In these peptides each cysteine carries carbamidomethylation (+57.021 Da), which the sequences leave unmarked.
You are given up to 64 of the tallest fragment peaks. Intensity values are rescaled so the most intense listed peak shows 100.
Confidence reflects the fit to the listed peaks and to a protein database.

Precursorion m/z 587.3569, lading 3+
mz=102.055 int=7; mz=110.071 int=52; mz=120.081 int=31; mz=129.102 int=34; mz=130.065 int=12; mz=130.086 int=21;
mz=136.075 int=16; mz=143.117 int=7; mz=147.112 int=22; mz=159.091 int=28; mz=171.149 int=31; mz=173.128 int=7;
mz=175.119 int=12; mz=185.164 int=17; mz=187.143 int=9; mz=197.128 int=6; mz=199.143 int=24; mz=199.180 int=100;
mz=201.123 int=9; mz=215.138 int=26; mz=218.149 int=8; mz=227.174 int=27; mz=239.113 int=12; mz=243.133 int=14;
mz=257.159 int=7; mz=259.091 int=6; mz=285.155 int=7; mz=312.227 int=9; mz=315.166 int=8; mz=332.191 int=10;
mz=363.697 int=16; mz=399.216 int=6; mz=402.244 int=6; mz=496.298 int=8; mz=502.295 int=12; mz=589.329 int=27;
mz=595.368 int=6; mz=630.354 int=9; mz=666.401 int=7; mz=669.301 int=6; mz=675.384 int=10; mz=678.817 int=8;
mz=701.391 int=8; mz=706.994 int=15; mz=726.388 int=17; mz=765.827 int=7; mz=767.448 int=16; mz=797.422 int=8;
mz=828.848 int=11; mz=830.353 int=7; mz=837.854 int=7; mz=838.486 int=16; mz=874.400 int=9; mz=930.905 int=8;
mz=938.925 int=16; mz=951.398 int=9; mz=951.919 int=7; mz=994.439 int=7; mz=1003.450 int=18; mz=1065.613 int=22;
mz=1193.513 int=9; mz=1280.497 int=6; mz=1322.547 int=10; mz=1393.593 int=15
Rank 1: VVIVGGGIGGLATAVALHR
Confidence in the match: very strong, 99%
PTMs: none
Elemental formula: C79H138N24O21
Calculated monoisotopic mass: 1759.0468 Da
Mass error: +1.2 ppm
Bond coverage: 10 of 18
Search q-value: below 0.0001
Order not fixed by the main ion series: G5-I8, G9-L11, A16-H18
Annotation:
mz=102.055 int=7 = unknown; mz=110.071 int=52 = immonium H; mz=120.081 int=31 = unknown; mz=129.102 int=34 = unknown; mz=130.065 int=12 = unknown; mz=130.086 int=21 = unknown;
mz=136.075 int=16 = unknown; mz=143.117 int=7 = unknown; mz=147.112 int=22 = unknown; mz=159.091 int=28 = unknown; mz=171.149 int=31 = a_2; mz=173.128 int=7 = unknown;
mz=175.119 int=12 = y_1; mz=185.164 int=17 = unknown; mz=187.143 int=9 = unknown; mz=197.128 int=6 = unknown; mz=199.143 int=24 = b_2; mz=199.180 int=100 = unknown;
mz=201.123 int=9 = unknown; mz=215.138 int=26 = unknown; mz=218.149 int=8 = unknown; mz=227.174 int=27 = unknown; mz=239.113 int=12 = unknown; mz=243.133 int=14 = unknown;
mz=257.159 int=7 = unknown; mz=259.091 int=6 = unknown; mz=285.155 int=7 = int. GGGI; mz=312.227 int=9 = b_3; mz=315.166 int=8 = unknown; mz=332.191 int=10 = unknown;
mz=363.697 int=16 = unknown; mz=399.216 int=6 = unknown; mz=402.244 int=6 = unknown; mz=496.298 int=8 = y_4; mz=502.295 int=12 = unknown; mz=589.329 int=27 = unknown;
mz=595.368 int=6 = y_5; mz=630.354 int=9 = unknown; mz=666.401 int=7 = y_6; mz=669.301 int=6 = unknown; mz=675.384 int=10 = y_15++; mz=678.817 int=8 = unknown;
mz=701.391 int=8 = unknown; mz=706.994 int=15 = unknown; mz=726.388 int=17 = unknown; mz=765.827 int=7 = unknown; mz=767.448 int=16 = y_7; mz=797.422 int=8 = unknown;
mz=828.848 int=11 = unknown; mz=830.353 int=7 = unknown; mz=837.854 int=7 = unknown; mz=838.486 int=16 = y_8; mz=874.400 int=9 = unknown; mz=930.905 int=8 = unknown;
mz=938.925 int=16 = unknown; mz=951.398 int=9 = unknown; mz=951.919 int=7 = unknown; mz=994.439 int=7 = unknown; mz=1003.450 int=18 = unknown; mz=1065.613 int=22 = y_11;
mz=1193.513 int=9 = unknown; mz=1280.497 int=6 = unknown; mz=1322.547 int=10 = unknown; mz=1393.593 int=15 = unknown

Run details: Proteolysis was carried out with trypsin. MS2 spectra: HCD, acquired on Q Exactive HF.